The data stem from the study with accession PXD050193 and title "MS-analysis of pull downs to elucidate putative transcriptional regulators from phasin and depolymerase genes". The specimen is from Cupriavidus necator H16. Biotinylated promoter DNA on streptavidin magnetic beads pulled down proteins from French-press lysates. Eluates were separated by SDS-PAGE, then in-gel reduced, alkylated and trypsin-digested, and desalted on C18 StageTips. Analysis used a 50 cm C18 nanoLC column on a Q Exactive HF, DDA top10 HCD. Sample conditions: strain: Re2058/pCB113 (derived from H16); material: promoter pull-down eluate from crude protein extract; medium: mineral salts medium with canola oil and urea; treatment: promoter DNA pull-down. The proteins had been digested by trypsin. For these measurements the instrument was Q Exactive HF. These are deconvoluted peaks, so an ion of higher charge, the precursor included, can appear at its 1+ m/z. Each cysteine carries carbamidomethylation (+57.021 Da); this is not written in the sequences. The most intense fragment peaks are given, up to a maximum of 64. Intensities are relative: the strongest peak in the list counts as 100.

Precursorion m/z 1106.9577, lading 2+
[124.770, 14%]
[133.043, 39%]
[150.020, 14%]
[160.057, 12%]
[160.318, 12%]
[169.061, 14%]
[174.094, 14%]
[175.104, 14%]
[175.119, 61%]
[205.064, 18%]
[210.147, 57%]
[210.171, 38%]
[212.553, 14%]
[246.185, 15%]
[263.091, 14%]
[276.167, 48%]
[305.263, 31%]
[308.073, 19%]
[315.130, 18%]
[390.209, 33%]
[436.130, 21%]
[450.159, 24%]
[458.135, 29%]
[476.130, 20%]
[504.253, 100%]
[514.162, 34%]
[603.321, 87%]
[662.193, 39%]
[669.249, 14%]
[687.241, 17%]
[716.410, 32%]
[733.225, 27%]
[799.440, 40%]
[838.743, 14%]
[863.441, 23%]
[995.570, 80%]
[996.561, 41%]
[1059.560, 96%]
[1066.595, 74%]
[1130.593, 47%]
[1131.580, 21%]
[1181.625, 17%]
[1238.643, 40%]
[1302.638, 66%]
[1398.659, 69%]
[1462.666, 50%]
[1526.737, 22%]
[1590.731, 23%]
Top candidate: EGECM(+15.99)GACGDAPVM(+15.99)IVNNTR
Est. probability: 99%
Share of listed intensity explained: 70%; Cleavages seen: 12 of 19; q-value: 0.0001
Ion assignments:
[124.770, 14%] ?
[133.043, 39%] Imm-C(cam)
[150.020, 14%] ?
[160.057, 12%] ?
[160.318, 12%] ?
[169.061, 14%] b(2)-H2O
[174.094, 14%] ?
[175.104, 14%] ?
[175.119, 61%] y(1)
[205.064, 18%] internal-M(+15.99)G
[210.147, 57%] ?
[210.171, 38%] ?
[212.553, 14%] ?
[246.185, 15%] ?
[263.091, 14%] ?
[276.167, 48%] y(2)
[305.263, 31%] ?
[308.073, 19%] internal-CM(+15.99)
[315.130, 18%] ?
[390.209, 33%] y(3)
[436.130, 21%] internal-CM(+15.99)GA
[450.159, 24%] ?
[458.135, 29%] b(4)-H2O
[476.130, 20%] ?
[504.253, 100%] y(4)
[514.162, 34%] ?
[603.321, 87%] y(5)
[662.193, 39%] b(6)-H2O
[669.249, 14%] ?
[687.241, 17%] b(7)-CH4SO
[716.410, 32%] y(6)
[733.225, 27%] b(7)-H2O
[799.440, 40%] y(7)-CH4SO
[838.743, 14%] ?
[863.441, 23%] y(7)
[995.570, 80%] y(9)-CH4SO
[996.561, 41%] ?
[1059.560, 96%] y(9)
[1066.595, 74%] y(10)-CH4SO
[1130.593, 47%] y(10)
[1131.580, 21%] ?
[1181.625, 17%] y(11)-CH4SO
[1238.643, 40%] y(12)-CH4SO
[1302.638, 66%] y(12)
[1398.659, 69%] ?
[1462.666, 50%] y(13)
[1526.737, 22%] y(15)-CH4SO
[1590.731, 23%] y(15)